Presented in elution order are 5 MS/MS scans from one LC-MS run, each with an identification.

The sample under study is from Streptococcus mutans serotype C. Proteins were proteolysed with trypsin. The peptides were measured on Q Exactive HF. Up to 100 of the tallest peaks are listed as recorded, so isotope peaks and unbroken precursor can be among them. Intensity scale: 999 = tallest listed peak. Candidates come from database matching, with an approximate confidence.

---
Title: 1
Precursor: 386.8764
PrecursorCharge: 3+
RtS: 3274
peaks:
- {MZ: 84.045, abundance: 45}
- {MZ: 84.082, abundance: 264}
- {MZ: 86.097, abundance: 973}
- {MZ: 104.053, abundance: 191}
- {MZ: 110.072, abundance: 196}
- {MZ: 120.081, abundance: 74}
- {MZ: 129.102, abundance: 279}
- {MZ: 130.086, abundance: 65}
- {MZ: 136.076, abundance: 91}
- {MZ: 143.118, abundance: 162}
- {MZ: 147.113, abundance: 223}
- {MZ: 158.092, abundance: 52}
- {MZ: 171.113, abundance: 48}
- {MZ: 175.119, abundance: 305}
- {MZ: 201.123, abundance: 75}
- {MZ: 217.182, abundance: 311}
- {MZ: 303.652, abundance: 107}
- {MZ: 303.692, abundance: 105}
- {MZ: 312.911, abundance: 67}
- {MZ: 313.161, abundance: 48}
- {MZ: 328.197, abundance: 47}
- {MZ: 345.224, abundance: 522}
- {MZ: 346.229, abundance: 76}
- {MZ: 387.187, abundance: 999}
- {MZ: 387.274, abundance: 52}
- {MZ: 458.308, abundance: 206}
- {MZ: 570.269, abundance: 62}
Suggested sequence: TLHMSMLGIR
Probability: 0.90
Chemical formula: C49H87N15O13S2; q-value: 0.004; Measured neutral mass: 1157.607 Da
Peak assignments: 175.119: y1+ | 345.224: y3+ | 458.308: y4+ | 570.269: b5+ | 158.092: y1-NH3+ | 328.197: y3-NH3+ | 143.118: internal LG-CO | 171.113: internal LG | 86.097: imm L/I | 104.053: imm M | 110.072: imm H | 346.229: y3+ isotope

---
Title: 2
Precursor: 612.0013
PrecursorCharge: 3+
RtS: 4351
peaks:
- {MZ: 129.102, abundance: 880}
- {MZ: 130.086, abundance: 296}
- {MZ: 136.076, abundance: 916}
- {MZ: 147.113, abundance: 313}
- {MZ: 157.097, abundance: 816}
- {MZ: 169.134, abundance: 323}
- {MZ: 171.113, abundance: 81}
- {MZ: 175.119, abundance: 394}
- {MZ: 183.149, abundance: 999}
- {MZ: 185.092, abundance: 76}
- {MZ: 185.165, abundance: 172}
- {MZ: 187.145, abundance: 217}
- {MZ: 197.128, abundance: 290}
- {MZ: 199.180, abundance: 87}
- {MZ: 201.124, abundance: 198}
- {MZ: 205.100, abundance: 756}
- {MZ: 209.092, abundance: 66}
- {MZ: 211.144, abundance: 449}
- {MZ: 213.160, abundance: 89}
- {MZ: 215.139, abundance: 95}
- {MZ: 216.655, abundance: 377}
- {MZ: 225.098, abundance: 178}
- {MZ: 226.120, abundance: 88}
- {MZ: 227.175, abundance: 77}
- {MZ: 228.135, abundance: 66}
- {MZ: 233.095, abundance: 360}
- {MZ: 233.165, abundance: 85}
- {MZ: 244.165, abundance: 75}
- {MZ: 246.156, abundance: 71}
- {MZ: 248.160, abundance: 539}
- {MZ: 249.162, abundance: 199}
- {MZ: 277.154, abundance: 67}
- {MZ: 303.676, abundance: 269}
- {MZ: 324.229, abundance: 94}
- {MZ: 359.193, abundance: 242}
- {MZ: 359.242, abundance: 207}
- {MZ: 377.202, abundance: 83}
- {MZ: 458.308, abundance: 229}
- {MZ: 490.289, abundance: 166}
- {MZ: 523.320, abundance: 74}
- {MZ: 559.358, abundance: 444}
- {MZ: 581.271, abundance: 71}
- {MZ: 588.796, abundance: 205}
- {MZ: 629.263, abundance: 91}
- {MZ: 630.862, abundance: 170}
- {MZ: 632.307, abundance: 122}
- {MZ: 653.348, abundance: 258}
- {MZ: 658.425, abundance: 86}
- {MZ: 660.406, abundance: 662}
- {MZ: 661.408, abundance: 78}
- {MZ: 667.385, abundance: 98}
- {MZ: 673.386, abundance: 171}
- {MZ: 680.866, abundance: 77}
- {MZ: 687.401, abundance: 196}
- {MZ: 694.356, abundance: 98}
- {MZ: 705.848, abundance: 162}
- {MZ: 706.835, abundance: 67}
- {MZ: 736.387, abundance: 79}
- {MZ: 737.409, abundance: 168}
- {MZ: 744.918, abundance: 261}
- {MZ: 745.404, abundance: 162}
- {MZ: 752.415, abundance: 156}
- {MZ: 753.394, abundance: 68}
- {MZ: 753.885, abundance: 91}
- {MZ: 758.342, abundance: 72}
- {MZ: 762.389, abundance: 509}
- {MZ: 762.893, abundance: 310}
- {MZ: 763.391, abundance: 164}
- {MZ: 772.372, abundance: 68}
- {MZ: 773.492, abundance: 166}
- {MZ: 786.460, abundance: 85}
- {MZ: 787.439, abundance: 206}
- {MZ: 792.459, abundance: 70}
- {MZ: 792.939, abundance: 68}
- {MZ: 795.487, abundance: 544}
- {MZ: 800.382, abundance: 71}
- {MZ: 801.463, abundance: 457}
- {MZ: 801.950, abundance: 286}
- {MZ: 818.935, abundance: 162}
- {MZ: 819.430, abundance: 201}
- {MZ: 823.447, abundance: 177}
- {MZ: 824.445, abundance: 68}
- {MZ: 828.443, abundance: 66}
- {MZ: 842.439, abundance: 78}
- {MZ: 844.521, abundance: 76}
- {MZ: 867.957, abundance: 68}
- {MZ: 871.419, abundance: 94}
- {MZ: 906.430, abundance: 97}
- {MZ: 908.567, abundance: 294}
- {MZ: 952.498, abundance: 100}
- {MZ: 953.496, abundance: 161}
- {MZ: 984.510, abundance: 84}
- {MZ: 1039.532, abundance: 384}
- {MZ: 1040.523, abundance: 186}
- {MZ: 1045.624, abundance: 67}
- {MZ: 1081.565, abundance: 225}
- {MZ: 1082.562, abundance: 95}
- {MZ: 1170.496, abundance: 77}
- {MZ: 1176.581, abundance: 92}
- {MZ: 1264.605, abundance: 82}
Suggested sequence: TMLDLTNHIHELLRK
Probability: 0.90
Chemical formula: C80H136N24O23S; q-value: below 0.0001; Measured neutral mass: 1832.982 Da
Peak assignments: 147.113: y1+ | 658.425: y5+ | 795.487: y6+ | 908.567: y7+ | 1045.624: y8+ | 523.320: y8++ | 630.862: y10++ | 687.401: y11++ | 744.918: y12++ | 801.463: y13++ | 233.095: b2+ | 1039.532: b9+ | 1176.581: b10+ | 588.796: b10++ | 129.102: y1-H2O+ | 130.086: y1-NH3+ | 792.459: y13-H2O++ | 792.939: y13-NH3++ | 205.100: a2+
Probable second peptide in the scan: VPILFSHSEAVYIETK, 3+, precursor 611.66. Ions: 197.128: b2+ | 248.160: y2+ | 377.202: y3+ | 490.289: y4+ | 653.348: y5+ | 752.415: y6+ | 952.498: y8+ | 1081.565: b10+

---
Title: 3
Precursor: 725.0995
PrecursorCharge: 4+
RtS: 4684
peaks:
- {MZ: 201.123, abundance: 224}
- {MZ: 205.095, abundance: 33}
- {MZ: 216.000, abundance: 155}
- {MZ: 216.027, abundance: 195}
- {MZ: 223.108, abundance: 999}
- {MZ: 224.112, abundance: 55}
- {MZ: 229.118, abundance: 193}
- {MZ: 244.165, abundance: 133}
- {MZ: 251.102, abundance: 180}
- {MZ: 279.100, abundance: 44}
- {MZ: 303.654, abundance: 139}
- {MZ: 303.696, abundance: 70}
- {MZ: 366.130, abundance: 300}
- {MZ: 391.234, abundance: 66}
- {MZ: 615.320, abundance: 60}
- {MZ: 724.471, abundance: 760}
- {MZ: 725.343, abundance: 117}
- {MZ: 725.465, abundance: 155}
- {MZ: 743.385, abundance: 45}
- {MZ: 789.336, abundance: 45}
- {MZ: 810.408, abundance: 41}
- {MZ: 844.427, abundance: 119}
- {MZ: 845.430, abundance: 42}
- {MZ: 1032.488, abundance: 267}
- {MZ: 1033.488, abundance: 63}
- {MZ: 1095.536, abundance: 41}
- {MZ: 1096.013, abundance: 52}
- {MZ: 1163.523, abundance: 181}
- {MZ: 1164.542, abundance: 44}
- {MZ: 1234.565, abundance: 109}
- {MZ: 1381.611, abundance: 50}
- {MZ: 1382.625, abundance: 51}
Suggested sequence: SYDLVEPHSNKFVFAMGMTQSHFPK
Probability: 0.90
Chemical formula: C132H193N33O37S2; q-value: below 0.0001; Measured neutral mass: 2896.369 Da
Peak assignments: 244.165: y2+ | 391.234: y3+ | 615.320: y5+ | 743.385: y6+ | 844.427: y7+ | 1032.488: y9+ | 1163.523: y10+ | 1234.565: y11+ | 1381.611: y12+ | 1096.013: y19++ | 251.102: b2+ | 366.130: b3+ | 223.108: a2+ | 201.123: internal DL-CO | 229.118: internal DL | 224.112: a2+ isotope | 845.430: y7+ isotope | 1033.488: y9+ isotope | 1382.625: y12+ isotope

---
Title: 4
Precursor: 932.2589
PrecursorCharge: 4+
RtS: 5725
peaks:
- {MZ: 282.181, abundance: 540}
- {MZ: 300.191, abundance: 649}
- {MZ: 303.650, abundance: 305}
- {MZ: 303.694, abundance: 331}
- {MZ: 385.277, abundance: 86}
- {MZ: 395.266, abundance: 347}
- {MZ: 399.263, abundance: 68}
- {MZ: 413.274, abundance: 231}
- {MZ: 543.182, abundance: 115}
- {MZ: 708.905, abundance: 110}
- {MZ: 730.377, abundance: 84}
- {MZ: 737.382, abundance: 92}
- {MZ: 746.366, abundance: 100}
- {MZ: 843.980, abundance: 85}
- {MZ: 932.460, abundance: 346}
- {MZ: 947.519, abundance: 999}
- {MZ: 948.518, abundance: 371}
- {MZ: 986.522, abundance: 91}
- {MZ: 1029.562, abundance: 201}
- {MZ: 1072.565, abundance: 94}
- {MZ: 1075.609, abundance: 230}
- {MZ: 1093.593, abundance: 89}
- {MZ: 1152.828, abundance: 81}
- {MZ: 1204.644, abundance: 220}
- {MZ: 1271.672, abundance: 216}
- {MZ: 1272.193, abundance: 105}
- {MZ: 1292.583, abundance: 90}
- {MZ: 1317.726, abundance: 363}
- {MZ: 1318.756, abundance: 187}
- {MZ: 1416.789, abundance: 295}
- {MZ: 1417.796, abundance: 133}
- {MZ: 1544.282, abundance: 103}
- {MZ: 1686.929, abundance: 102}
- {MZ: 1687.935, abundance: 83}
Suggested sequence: IVSLVQNGEMINELKSGQVNGVVLEKPIAEGYVAK
Probability: 0.90
Chemical formula: C165H277N43O52S; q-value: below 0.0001; Measured neutral mass: 3725.006 Da
Peak assignments: 737.382: y7+ | 947.519: y9+ | 1075.609: y10+ | 1204.644: y11+ | 1317.726: y12+ | 1416.789: y13+ | 708.905: y13++ | 1686.929: y16+ | 843.980: y16++ | 1029.562: y20++ | 1093.593: y21++ | 1271.672: y24++ | 300.191: b3+ | 413.274: b4+ | 282.181: b3-H2O+ | 395.266: b4-H2O+ | 385.277: a4+ | 948.518: y9+ isotope | 1417.796: y13+ isotope | 1687.935: y16+ isotope

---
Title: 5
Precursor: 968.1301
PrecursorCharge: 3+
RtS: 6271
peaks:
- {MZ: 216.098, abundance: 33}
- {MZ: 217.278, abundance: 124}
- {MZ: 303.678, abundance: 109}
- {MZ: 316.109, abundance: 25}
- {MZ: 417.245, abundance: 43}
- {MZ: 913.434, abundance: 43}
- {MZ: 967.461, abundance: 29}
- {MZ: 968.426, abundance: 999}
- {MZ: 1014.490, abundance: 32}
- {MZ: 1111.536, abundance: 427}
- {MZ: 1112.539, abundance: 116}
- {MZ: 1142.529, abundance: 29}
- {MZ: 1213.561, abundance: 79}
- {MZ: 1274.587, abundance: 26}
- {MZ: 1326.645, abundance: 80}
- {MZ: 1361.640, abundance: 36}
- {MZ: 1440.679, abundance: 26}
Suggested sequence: EGEVELERAEAINTSYPTFFSDLER
Probability: 0.90
Chemical formula: C127H192N32O46; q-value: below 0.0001; Measured neutral mass: 2901.368 Da
Peak assignments: 417.245: y3+ | 913.434: y7+ | 1014.490: y8+ | 1111.536: y9+ | 1274.587: y10+ | 1361.640: y11+ | 316.109: b3+ | 1142.529: b10+ | 1213.561: b11+ | 1326.645: b12+ | 1440.679: b13+ | 216.098: internal NT | 1112.539: y9+ isotope